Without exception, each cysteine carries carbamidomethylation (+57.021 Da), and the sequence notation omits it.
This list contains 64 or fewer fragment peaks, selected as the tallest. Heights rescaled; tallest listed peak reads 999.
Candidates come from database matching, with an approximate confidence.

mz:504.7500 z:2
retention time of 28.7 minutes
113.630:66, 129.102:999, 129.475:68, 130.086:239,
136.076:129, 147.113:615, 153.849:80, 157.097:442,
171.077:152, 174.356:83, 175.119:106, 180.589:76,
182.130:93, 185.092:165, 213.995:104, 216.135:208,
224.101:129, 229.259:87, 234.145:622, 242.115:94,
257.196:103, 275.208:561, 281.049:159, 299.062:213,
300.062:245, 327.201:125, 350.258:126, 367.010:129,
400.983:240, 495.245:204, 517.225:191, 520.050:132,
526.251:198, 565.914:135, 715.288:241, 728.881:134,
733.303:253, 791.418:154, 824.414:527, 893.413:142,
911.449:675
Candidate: PSGLQYESK
Match confidence: strong
Alternative assignments: none close
Precursor mass error: -6.9 ppm
Intensity explained: 53%
Cleavages seen: 6 of 8
Precursor neutral mass: 1007.485 Da
Residues whose order the peaks leave open: L4-Q5, Y6-E7
Peak labels: 147.113 -> y1+ +K; 234.145 -> y2+ +S; 526.251 -> y4+ +YE; 824.414 -> y7+ +GLQ; 911.449 -> y8+ +S; 185.092 -> b2+ +PS; 242.115 -> b3+ +G; 129.102 -> y1-H2O+; 130.086 -> y1-NH3+; 216.135 -> y2-H2O+; 224.101 -> b3-H2O+; 157.097 -> a2+; 136.076 -> imm Y

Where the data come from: The sample originates from Homo sapiens. The digest was prepared with trypsin. For these spectra the fragmentation method was HCD.